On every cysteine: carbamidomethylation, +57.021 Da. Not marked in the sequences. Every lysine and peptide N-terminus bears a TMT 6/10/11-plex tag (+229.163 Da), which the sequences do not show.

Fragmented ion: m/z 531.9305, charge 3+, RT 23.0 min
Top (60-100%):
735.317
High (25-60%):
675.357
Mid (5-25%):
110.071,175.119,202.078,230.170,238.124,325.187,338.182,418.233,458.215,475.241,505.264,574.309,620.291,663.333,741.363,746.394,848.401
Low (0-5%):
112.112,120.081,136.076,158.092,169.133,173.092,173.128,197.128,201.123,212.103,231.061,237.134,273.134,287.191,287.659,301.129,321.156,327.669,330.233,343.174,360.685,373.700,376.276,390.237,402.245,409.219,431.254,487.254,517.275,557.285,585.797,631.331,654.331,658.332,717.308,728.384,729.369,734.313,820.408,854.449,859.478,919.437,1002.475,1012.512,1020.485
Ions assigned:
175.119,y1
338.182,y2
475.241,y3
238.124,y3++
574.309,y4
287.659,y4++
675.357,y5
746.394,y6
373.700,y6++
859.478,y7
287.191,b1
418.233,b2
505.264,b3
620.291,b4
735.317,b5
848.401,b6
919.437,b7
1020.485,b8
158.092,y1-NH3
321.156,y2-NH3
458.215,y3-NH3
557.285,y4-NH3
658.332,y5-NH3
728.384,y6-H2O
729.369,y6-NH3
487.254,b3-H2O
717.308,b5-H2O
1002.475,b8-H2O
390.237,a2
820.408,a6
173.092,internal AT
173.128,internal TV-CO
201.123,internal TV
231.061,internal DD
237.134,internal VH
273.134,internal HY-CO
301.129,internal HY
409.219,internal ATVH
110.071,immonium H
136.076,immonium Y
230.170,tag ion
Likeliest peptide: GMSDDLATVHYR [probable]
Elemental formula: C65[13C]4H109N18[15N]O22S
Calculated mass: 1592.7820 Da
Precursor error: -7.7 ppm
Matched intensity: 82%
Neutral mass: 1592.770 Da
Specificity: one end was not made by the enzyme
Order not shown by the fragments: none

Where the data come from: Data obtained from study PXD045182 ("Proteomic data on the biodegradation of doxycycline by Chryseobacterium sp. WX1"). Species: Chryseobacterium sp. P567. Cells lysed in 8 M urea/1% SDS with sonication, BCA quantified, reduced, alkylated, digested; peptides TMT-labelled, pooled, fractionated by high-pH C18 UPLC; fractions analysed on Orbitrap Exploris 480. The sample: strain: WX1; material: cells; time: 24 h; medium: doxycycline degradation medium. The peptides come from proteins digested with trypsin. Peptides were fragmented with HCD and the spectra were recorded on Orbitrap Exploris 480.